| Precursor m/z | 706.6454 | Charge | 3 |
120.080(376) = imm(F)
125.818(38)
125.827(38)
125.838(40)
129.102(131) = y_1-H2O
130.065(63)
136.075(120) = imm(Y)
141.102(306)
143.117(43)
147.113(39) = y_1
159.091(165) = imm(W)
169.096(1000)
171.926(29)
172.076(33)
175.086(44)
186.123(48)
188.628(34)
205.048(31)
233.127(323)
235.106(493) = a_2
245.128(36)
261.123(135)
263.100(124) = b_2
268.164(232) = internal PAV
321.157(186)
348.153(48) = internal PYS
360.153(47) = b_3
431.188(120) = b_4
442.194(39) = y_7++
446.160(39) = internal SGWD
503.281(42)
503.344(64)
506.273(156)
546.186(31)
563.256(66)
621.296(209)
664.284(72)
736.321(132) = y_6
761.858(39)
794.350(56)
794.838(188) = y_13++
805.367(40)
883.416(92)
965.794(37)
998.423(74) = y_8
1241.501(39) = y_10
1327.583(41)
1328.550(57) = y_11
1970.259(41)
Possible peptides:
1) DFPAVPYSGWDFNDGK(lac)CK (moderate, 70%)
Measured neutral mass: 2116.914 Da

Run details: Organisms in this study: Mycobacterium tuberculosis and Homo sapiens. Digestion protease: trypsin. Acquisition details: instrument Q Exactive, fragmentation HCD.